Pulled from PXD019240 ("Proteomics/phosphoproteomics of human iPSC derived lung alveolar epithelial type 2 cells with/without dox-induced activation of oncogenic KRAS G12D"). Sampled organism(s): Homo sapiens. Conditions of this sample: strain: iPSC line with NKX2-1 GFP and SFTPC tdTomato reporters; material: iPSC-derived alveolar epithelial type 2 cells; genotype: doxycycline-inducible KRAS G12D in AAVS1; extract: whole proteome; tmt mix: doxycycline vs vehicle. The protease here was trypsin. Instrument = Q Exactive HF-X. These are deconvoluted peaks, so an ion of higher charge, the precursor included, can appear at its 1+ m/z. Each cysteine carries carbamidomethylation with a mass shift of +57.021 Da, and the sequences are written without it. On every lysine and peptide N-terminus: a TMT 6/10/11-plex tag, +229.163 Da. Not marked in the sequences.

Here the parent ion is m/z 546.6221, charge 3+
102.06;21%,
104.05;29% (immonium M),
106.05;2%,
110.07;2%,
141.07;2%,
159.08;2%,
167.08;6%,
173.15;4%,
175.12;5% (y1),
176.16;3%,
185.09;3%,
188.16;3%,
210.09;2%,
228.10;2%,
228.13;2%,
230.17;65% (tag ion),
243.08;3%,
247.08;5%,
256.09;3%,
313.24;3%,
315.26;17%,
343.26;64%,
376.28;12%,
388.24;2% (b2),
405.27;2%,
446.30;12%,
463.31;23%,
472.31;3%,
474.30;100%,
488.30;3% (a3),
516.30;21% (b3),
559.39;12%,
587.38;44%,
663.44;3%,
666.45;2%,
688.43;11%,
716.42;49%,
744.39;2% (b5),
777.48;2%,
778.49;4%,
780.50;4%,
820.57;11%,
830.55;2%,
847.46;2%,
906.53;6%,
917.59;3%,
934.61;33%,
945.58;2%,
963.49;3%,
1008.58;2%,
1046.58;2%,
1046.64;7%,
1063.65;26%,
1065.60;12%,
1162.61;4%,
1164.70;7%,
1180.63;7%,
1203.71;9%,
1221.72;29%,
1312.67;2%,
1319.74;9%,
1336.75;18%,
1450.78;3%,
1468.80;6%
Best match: TGQPMINLYTDR (strong)
Chemical formula: C68[13C]4H117N18[15N]O22S
Precursor mass error: -0.1 ppm
Intensity explained: 17%
Bonds covered: 4 of 11
Protein: RNA-binding protein FUS (FUS, P35637)
Precursor neutral mass: 1636.844 Da
Stretches of unproven order: T1-G2, P4-M5, I6-D11